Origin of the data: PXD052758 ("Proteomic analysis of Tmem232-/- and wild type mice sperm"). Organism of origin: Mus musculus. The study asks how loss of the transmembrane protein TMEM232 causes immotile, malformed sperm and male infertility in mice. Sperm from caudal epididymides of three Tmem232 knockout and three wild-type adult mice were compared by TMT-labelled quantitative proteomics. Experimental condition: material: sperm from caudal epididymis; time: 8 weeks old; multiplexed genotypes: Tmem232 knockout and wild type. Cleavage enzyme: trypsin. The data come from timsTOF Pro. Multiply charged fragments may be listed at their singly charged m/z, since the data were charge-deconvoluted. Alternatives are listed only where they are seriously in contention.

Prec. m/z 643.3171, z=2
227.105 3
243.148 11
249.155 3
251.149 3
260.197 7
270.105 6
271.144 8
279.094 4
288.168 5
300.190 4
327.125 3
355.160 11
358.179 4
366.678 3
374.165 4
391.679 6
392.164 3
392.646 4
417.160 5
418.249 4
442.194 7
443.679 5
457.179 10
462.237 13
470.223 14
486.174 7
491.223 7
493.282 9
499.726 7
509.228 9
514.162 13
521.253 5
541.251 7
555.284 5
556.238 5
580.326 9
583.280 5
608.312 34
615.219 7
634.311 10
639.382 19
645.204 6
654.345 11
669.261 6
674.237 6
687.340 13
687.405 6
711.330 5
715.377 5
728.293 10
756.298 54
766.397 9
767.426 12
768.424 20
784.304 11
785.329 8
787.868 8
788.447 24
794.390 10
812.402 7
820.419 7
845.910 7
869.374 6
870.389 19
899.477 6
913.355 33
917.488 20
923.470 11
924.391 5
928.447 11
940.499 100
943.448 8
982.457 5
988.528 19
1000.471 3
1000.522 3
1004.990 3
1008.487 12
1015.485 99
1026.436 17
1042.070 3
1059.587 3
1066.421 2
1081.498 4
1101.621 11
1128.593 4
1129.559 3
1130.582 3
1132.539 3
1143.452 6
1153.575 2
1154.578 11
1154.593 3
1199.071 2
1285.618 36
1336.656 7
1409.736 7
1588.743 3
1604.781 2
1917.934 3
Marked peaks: -
Proposed peptide: no reliable match
Precursor neutral mass: 1284.620 Da